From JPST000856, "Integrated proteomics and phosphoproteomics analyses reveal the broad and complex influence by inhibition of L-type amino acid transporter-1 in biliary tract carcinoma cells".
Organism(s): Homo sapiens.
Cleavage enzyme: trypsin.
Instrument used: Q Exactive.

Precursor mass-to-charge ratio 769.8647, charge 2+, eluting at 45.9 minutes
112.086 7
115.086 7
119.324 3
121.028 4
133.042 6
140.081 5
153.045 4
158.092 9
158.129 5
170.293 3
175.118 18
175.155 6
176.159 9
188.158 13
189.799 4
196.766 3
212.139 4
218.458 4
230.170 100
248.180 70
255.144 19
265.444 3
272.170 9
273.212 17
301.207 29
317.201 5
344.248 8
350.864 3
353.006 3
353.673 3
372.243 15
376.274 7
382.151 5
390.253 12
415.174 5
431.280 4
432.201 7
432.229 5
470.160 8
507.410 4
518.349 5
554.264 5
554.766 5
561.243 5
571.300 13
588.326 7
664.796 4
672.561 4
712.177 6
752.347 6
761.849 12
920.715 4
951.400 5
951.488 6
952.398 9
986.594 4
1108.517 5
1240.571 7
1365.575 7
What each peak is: 175.118 is y1, 272.170 is y2, 432.201 is y3, 561.243 is y4, 951.400 is y7, 317.201 is b1, 588.326 is b3, 554.264 is b7^2, 158.092 is y1-NH3, 255.144 is y2-NH3, 415.174 is y3-NH3, 571.300 is b3-NH3, 112.086 is immonium R-NH3, 133.042 is immonium C(cam), 230.170 is cleaved tag, 554.766 is b7^2 M+1
Top hit: (tmt)-SRDFNEEC(cam)PR [98%]
Mods: a TMT 6/10/11-plex tag on the N-terminus and carbamidomethylation on C8 | Chemical formula: C60[13C]4H100N19[15N]O22S | Mass error: +0.1 ppm | Intensity explained: 39% | Bond coverage: 6 of 9 | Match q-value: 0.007 | From protein: Scaffold protein ILK (ILK, Q13418) | Residues: 232-241 | Neutral mass: 1537.715 Da | Residues whose order the peaks leave open: R2-D3, F4-E6